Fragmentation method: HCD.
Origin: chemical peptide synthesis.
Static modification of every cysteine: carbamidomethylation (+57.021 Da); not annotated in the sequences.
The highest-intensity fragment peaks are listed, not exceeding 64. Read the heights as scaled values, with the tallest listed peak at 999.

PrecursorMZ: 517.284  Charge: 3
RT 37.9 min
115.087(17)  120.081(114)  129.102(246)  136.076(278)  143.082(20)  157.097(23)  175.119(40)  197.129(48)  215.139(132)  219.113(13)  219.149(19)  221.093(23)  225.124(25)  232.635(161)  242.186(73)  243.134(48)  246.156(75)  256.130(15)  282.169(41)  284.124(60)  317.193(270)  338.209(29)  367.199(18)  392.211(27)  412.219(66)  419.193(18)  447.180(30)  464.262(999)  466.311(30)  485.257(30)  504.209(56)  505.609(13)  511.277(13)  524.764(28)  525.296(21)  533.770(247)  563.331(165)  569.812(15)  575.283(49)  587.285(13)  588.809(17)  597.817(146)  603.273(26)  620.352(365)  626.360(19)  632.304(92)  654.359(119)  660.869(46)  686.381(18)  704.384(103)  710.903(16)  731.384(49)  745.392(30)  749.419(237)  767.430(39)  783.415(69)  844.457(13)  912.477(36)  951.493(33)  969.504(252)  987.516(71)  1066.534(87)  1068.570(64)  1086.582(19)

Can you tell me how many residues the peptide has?
A total of 14 residues.

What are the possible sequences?
ELLKPGEYGVFAAR, firm

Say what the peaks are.
m/z 175.12: y1
m/z 246.16: y2
m/z 317.19: y3
m/z 464.26: y4
m/z 232.64: y4²⁺
m/z 563.33: y5
m/z 282.17: y5²⁺
m/z 620.35: y6
m/z 783.42: y7
m/z 392.21: y7²⁺
m/z 1066.53: y10
m/z 533.77: y10²⁺
m/z 597.82: y11²⁺
m/z 654.36: y12²⁺
m/z 710.90: y13²⁺
m/z 243.13: b2
m/z 767.43: b7
m/z 987.52: b9
m/z 1086.58: b10
m/z 524.76: y10-H2O²⁺
m/z 588.81: y11-H2O²⁺
m/z 225.12: b2-H2O
m/z 338.21: b3-H2O
m/z 749.42: b7-H2O
m/z 912.48: b8-H2O
m/z 969.50: b9-H2O
m/z 485.26: b9-H2O²⁺
m/z 1068.57: b10-H2O
m/z 215.14: a2
m/z 511.28: prec-H2O³⁺
m/z 115.09: int AA-CO
m/z 129.10: int GV-CO
m/z 143.08: int AA
m/z 157.10: int GV
m/z 219.11: int FA
m/z 221.09: int YG
m/z 242.19: int LK
m/z 284.12: int PGE
m/z 412.22: int KPGE
m/z 504.21: int PGEYG
m/z 120.08: immonium F
m/z 136.08: immonium Y